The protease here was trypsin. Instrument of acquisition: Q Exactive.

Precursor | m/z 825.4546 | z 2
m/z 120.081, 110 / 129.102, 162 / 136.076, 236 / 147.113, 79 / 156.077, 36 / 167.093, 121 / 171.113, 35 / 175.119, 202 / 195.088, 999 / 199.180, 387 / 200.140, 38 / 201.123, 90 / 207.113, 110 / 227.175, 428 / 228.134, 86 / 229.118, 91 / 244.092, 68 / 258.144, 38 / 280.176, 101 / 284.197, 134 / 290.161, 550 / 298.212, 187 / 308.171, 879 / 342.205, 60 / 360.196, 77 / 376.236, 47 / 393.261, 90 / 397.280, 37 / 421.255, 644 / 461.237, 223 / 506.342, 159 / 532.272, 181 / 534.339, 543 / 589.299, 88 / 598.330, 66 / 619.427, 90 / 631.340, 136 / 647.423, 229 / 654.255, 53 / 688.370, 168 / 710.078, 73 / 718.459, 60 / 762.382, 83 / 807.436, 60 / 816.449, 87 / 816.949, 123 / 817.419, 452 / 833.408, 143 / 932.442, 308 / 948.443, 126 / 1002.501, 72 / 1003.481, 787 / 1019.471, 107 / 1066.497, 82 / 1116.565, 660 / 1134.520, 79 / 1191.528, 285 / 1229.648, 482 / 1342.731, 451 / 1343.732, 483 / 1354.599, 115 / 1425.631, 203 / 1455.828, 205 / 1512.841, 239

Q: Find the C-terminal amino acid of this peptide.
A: Arginine, written R.

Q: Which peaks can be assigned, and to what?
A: 167.093 [a2], 171.113 [int(GI)], 175.119 [y1], 195.088 [b2], 200.140 [int(VQ-CO)], 201.123 [int(EV-CO)], 228.134 [int(VQ)], 229.118 [int(EV)], 280.176 [a3], 284.197 [int(GIL)], 290.161 [b3-H2O], 308.171 [b3], 360.196 [y4], 393.261 [a4], 397.280 [int(GILL)], 421.255 [b4], 506.342 [a5], 534.339 [b5], 589.299 [y6], 619.427 [a6], 647.423 [b6], 688.370 [y7], 718.459 [b7], 816.449 [parent-H2O 2+], 816.949 [parent-H2O 2+ isotope], 817.419 [y8], 932.442 [y9], 1003.481 [y10], 1116.565 [y11], 1229.648 [y12], 1342.731 [y13], 1343.732 [y13 isotope], 1455.828 [y14], 1512.841 [y15]

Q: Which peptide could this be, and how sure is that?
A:
1. HGILLIADEVQTGAGR (confidence 99%)
Probable second peptide in the scan: IIAYGDADAMVAGGAEK/2 at m/z 826.40, with 147.113 [y1], 227.175 [b2], 298.212 [b3], 461.237 [y5], 532.272 [y6], 631.340 [y7], 762.382 [y8], 948.443 [y10], 1191.528 [y13], 1354.599 [y14], 1425.631 [y15]